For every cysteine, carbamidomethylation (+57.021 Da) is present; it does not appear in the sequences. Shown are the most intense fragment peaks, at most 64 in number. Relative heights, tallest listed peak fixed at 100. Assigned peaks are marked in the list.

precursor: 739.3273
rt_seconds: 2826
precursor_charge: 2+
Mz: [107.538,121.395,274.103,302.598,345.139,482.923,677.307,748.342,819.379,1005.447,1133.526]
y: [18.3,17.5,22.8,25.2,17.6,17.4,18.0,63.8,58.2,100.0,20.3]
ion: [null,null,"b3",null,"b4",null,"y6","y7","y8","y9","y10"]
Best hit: TGDAQWAAGDQMAR
Estimated confidence: 0.90
Close rivals: none close
Formula: C60H92N20O22S
Calculated monoisotopic mass: 1476.6416 Da
Precursor error: -1.0 ppm
Explained intensity: 79%
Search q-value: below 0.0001
Precursor neutral mass: 1476.640 Da
Order not shown by the fragments: T1-D3, G9-R14

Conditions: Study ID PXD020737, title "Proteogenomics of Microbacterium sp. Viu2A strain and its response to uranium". The sample was sourced from Microbacterium sp. Recorded for this sample: strain: Viu2A. The peptides come from proteins digested with trypsin. The measurements were made on Q Exactive HF.